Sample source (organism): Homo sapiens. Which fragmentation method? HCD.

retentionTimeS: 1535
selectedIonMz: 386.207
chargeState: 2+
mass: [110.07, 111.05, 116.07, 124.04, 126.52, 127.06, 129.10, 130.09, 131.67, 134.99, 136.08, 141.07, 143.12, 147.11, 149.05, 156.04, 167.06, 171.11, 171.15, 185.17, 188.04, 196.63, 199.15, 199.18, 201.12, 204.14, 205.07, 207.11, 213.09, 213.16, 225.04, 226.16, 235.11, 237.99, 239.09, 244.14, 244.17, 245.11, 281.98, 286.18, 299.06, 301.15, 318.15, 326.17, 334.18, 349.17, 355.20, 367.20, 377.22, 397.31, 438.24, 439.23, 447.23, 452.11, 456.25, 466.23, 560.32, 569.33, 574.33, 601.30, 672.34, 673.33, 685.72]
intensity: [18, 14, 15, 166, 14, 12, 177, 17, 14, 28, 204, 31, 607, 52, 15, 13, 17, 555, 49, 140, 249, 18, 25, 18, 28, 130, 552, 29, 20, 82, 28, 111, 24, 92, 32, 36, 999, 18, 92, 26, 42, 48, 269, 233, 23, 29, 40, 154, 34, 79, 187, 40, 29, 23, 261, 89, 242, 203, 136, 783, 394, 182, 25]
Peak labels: 129.10 [y1-H2O]; 130.09 [y1-NH3]; 136.08 [imm Y]; 143.12 [a2]; 147.11 [y1]; 171.11 [b2]; 204.14 [y2]; 301.15 [y5++]; 334.18 [b3]; 367.20 [y3]; 438.24 [y4]; 601.30 [y5]; 672.34 [y6]
Assignment: VAYAYGK - 99%
Elemental formula: C37H54N8O10
Bonds covered: 6 of 6
Measured neutral mass: 770.399 Da
Order not fixed by the main ion series: none